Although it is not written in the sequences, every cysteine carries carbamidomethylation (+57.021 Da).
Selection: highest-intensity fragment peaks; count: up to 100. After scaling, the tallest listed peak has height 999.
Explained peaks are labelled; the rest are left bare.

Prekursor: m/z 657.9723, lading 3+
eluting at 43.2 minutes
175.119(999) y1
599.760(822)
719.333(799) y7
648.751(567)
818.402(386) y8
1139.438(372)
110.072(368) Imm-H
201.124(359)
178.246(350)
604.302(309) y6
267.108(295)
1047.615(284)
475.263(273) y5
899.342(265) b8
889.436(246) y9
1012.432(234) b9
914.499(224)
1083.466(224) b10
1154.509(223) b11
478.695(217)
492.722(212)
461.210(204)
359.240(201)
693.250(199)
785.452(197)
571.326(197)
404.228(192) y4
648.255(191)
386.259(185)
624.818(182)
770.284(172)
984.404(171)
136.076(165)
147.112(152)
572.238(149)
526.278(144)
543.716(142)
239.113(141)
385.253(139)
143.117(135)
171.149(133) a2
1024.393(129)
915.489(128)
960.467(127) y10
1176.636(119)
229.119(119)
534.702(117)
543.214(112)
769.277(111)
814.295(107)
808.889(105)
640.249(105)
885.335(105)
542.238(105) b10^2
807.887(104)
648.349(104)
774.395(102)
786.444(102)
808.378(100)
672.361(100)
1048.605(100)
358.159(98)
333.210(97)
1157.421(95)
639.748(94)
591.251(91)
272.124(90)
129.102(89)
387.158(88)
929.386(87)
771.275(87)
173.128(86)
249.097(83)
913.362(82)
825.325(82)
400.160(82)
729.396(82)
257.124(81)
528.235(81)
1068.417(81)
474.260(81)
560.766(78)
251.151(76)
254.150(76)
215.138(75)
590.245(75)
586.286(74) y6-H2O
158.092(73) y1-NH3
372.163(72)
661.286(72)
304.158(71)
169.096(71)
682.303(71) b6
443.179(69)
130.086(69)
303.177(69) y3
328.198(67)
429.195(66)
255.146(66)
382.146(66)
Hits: {"VVADHCCGLAAVDEATAGR": 0.99}
PTMs: only the fixed ones | Formula: C79H130N26O29S2 | Calculated monoisotopic mass: 1970.8938 Da | Mass error: +0.6 ppm | Share of listed intensity explained: 31% | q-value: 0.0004 | Neutral mass: 1970.895 Da | Stretches of unproven order: V1-C6, C7-G8, A17-G18

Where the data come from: The analysed material came from Moorella thermoacetica ATCC 39073. Conditions of this sample: strain: ATCC 39073. Peptides were generated by digestion with trypsin. Mass spectrometer Orbitrap Fusion Lumos, fragmentation HCD.